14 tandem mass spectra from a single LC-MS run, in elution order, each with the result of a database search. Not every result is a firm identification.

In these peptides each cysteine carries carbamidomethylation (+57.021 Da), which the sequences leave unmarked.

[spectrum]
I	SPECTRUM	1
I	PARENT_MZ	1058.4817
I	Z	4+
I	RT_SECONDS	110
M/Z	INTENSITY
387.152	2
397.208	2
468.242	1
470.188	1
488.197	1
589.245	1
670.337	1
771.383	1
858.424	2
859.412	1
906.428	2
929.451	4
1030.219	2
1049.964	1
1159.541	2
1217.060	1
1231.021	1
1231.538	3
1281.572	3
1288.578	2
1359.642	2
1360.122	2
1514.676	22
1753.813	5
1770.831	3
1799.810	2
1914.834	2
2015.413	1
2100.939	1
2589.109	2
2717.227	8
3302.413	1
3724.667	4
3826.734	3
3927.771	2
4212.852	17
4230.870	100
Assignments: -
Match: unidentified
Observed mass: 4229.898 Da

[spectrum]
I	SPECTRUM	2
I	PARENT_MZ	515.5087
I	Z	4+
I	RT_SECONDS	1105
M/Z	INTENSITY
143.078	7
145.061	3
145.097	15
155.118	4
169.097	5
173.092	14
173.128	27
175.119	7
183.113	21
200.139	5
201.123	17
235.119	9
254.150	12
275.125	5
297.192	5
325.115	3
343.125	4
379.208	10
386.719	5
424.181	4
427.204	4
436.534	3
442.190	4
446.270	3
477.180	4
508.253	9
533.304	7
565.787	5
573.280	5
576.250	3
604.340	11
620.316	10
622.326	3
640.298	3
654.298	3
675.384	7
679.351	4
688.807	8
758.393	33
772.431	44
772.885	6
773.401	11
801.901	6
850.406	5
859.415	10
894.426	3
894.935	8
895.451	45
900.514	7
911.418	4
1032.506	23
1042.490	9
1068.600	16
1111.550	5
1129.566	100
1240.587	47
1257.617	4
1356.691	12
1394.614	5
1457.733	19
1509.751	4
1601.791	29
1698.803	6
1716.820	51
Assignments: y1 +R at 175.12, y3 +GF at 379.21, y4 +E at 508.25, y6 +HL at 758.39, y7 +H at 895.45, y8 +H at 1032.51, y9 +P at 1129.57, y10 +Q at 1257.62, y11 +V at 1356.69, y12 +T at 1457.73, y13++ +S at 772.89, y14 +G at 1601.79, b2 +VT at 201.12, y9-H2O at 1111.55, y10-NH3 at 1240.59, y10-H2O++ at 620.32, y15-NH3 at 1698.80, b2-H2O at 183.11, b3-H2O at 254.15, a2 at 173.13, internal GS at 145.06, internal TA-CO at 145.10, internal TA at 173.09, internal PH at 235.12, internal HH at 275.13
Match: VTAANGSTVQPHHHLEGFR with an M+1 precursor
Probability correct: 90%
Calculated monoisotopic mass: 2057.0191 Da | Observed mass: 2058.006 Da (M+1 peak)

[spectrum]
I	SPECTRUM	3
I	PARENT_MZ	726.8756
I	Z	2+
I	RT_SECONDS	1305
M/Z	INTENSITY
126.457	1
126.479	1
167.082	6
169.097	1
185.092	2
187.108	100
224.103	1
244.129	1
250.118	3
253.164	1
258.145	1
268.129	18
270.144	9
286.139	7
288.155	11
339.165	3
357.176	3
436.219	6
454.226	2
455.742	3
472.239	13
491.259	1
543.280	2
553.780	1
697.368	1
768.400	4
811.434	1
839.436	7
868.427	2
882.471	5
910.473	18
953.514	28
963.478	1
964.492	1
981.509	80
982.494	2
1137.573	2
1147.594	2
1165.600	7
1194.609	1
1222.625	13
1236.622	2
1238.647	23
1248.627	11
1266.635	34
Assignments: -
Match: unassigned
Observed mass: 1451.737 Da

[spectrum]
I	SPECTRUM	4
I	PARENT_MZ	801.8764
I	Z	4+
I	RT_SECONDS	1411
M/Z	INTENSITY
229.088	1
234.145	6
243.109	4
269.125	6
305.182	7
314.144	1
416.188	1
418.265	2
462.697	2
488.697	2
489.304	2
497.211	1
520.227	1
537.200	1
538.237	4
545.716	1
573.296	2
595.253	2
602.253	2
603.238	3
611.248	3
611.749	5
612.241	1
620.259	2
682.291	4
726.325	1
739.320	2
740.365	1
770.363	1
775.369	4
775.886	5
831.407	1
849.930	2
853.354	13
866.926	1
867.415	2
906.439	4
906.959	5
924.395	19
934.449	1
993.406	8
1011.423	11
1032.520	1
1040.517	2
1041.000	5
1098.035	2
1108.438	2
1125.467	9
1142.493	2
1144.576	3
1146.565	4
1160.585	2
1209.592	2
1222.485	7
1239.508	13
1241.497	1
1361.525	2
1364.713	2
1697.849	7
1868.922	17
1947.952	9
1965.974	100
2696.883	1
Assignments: -
Match: unknown
Observed mass: 3203.476 Da
A peptide near this m/z would explain some peaks: GGQASHGSGNASNNPGNFANRPHEEVQAIASK/4 at m/z 801.63, with y2 at 234.15, b3 at 243.11, y3 at 305.18, b4 at 314.14, y4 at 418.27, y5 at 489.30, b6 at 538.24, b8 at 682.29, b10 at 853.35, b11 at 924.40, b12 at 1011.42, b13 at 1125.47, b14 at 1239.51

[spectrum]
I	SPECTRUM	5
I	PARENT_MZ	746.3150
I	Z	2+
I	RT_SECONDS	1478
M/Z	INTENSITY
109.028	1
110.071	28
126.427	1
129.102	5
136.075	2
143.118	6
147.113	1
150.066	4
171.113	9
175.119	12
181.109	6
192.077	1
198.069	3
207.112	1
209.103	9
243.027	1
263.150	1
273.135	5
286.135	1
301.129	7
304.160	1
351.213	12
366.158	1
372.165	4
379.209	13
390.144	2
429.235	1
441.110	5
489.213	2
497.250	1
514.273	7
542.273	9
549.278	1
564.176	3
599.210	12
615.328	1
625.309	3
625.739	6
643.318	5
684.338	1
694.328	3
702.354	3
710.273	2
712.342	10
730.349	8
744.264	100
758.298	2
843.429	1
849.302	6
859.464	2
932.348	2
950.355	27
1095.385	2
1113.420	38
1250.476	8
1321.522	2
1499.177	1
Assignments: -
Match: unidentified
Observed mass: 1490.615 Da

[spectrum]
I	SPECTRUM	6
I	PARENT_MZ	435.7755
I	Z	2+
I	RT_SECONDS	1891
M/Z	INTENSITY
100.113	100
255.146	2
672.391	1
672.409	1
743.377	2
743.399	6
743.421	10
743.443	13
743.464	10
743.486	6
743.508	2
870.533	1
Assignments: -
Match: no reliable match
Observed mass: 869.536 Da

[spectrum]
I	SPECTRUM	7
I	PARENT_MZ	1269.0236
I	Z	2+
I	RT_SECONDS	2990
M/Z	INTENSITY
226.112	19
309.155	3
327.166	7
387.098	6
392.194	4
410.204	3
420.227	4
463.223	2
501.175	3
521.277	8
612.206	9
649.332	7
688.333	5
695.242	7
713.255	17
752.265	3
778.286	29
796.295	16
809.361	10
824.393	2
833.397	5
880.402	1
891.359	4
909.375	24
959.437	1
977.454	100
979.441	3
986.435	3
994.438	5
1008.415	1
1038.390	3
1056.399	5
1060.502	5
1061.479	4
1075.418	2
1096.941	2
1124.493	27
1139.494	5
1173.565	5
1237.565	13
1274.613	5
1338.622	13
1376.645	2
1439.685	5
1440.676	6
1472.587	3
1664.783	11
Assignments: -
Match: none found
Observed mass: 2536.033 Da

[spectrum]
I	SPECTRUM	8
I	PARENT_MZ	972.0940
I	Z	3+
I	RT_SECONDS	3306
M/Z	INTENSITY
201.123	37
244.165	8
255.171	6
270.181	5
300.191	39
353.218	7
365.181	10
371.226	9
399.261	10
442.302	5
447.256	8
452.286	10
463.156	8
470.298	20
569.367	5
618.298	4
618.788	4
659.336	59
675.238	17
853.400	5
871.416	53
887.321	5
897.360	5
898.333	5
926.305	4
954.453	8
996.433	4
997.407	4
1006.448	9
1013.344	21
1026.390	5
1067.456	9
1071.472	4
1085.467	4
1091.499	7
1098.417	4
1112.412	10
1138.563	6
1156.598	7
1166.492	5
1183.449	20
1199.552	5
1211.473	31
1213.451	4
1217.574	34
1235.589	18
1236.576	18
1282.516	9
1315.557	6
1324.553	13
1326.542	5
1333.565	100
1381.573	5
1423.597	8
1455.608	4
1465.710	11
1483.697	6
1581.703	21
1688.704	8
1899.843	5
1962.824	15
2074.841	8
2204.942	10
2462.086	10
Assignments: -
Match: unassigned
Observed mass: 2913.260 Da

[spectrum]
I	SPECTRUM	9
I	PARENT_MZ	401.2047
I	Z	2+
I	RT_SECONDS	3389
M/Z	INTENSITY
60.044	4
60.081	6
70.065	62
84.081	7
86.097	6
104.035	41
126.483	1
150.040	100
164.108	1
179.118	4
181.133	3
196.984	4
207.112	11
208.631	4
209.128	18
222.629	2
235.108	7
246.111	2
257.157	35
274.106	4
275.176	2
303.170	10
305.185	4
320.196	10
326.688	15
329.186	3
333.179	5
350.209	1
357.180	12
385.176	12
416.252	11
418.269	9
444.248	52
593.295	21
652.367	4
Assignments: -
Match: no confident match
Observed mass: 800.395 Da

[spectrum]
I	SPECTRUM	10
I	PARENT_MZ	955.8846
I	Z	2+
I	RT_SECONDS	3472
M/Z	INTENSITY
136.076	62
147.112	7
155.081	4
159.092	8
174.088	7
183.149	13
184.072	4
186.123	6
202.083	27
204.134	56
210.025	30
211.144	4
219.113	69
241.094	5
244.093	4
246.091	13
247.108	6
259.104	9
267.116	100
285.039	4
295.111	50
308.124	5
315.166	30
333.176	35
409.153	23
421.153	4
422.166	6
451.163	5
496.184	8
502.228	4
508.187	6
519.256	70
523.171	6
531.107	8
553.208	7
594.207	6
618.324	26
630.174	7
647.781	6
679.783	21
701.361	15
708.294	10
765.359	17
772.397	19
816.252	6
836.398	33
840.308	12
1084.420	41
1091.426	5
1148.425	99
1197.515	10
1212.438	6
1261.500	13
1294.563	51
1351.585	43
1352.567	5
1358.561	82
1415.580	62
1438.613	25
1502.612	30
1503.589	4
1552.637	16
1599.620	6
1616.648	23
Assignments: -
Match: no confident match
Observed mass: 1909.755 Da

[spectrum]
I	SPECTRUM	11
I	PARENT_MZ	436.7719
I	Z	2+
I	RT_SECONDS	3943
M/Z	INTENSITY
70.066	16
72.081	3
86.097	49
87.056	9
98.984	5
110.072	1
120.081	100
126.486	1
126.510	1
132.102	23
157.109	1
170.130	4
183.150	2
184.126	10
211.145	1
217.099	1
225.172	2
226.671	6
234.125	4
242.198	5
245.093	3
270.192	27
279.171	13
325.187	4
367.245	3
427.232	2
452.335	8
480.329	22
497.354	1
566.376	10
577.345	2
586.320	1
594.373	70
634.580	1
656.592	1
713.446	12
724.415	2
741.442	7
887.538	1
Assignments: -
Match: not identified
Observed mass: 871.529 Da

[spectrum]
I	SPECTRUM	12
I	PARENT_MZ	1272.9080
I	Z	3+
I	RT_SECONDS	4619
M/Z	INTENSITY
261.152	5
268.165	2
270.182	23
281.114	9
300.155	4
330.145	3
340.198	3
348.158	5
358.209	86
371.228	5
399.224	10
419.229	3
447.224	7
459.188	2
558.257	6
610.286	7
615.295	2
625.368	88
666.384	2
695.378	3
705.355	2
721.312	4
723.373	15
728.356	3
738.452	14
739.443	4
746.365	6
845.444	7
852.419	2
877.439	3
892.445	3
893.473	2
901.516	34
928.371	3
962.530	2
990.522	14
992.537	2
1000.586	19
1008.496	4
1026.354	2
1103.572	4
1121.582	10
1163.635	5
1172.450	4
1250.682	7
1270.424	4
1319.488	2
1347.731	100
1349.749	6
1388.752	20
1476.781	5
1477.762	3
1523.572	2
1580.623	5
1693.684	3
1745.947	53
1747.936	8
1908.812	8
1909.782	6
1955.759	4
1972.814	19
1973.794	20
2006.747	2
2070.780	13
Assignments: -
Match: none found
Observed mass: 3815.702 Da

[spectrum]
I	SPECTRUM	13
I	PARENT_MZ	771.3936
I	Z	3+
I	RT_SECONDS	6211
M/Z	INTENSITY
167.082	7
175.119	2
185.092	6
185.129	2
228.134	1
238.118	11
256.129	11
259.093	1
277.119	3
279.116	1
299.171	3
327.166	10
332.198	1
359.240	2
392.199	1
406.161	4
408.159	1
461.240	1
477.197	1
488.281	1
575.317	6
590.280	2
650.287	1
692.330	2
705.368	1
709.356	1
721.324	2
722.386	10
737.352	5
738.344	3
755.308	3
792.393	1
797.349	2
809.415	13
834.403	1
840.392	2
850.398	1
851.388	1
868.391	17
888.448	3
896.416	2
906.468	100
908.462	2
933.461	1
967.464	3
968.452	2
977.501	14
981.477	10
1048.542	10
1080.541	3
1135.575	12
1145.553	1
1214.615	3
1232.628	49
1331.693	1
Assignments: -
Match: unidentified
Observed mass: 2311.159 Da
A peptide near this m/z would explain some peaks: LAFQEFMIVPSAAPSFSEALR/3 at m/z 771.06, with y1 at 175.12, b2 at 185.13, b3 at 332.20, y3 at 359.24, y4 at 488.28, y5 at 575.32, y6 at 722.39, y7 at 809.42, y8 at 906.47, y9 at 977.50, y10 at 1048.54, y11 at 1135.58, y12 at 1232.63, y13 at 1331.69

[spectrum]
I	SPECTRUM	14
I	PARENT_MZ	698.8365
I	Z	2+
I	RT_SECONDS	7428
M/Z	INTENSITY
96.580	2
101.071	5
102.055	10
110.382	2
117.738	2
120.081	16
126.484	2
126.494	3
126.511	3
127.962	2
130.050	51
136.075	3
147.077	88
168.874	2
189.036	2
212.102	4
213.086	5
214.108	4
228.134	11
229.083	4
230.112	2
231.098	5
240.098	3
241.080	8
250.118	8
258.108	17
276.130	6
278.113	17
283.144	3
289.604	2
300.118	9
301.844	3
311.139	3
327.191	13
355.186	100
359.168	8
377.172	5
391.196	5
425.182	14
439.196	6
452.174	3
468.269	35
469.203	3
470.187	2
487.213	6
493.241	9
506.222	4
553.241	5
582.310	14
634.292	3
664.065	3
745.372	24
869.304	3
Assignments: -
Match: none found
Observed mass: 1395.658 Da

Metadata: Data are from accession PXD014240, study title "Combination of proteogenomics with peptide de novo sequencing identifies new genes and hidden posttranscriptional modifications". This sample is of Sordaria macrospora origin. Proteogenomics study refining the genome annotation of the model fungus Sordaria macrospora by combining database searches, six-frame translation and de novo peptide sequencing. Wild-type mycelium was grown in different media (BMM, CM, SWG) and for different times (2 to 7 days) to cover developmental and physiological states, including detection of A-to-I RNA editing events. Conditions of this sample: strain: R19027 (wild type); genotype: wild type; genome: PRJNA391581; material: mycelium; time: 7 days; medium: BMM liquid medium; method: trypsin digestion, pH 8. Protease: trypsin.